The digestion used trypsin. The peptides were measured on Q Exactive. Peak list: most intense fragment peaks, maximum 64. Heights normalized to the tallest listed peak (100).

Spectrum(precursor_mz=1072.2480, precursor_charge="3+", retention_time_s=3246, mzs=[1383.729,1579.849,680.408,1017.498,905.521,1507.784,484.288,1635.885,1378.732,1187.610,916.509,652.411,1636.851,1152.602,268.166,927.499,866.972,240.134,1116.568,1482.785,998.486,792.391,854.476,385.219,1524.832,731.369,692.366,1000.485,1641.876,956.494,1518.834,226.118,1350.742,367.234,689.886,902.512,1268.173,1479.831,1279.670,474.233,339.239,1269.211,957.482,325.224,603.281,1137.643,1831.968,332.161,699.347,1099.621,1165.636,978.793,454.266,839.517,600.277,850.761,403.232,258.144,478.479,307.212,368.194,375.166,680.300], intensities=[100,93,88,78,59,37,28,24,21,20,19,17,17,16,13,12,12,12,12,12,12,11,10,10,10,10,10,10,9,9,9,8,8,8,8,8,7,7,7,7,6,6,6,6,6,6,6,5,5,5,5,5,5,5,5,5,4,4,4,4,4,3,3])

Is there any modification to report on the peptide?
Negative.

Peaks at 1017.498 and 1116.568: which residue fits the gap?
It works out to 99.070, which fits valine (V) (residue mass 99.068).

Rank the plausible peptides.
RVEVPVPQPYNVEKPVPVAVPQPYEVER, 99%

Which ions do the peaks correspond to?
403.23: y3, 792.39: y6, 1017.50: y8, 1116.57: y9, 1187.61: y10, 1383.73: y12, 692.37: y12^2, 1482.79: y13, 1579.85: y14, 854.48: y15^2, 1268.17: y22^2, 385.22: b3, 484.29: b4, 680.41: b6, 905.52: b8, 1165.64: b10, 1279.67: b11, 1507.78: b13, 1635.89: b14, 866.97: b15^2, 916.51: b16^2, 1099.62: b20^2, 368.19: b3-17, 652.41: a6, 1137.64: a10, 226.12: int(PQ), 240.13: int(EK-18), 258.14: int(EK), 268.17: int(PVA), 325.22: int(KPV), 367.23: int(VPVA), 375.17: int(PYN), 454.27: int(VEKP), 474.23: int(PYNV), 600.28: int(PQPYN), 603.28: int(PYNVE), 699.35: int(PQPYNV), 731.37: int(PYNVEK)

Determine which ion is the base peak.
The peak at m/z 1383.729 is the ion y12, which here means the last 12 residues (PVAVPQPYEVER), charge 1+.

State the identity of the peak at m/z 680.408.
m/z 680.408 is b6: the first 6 residues (RVEVPV), charge 1+.

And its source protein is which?
Titin-like (LOC103505019, A0A1S4E664), residues 379 to 406.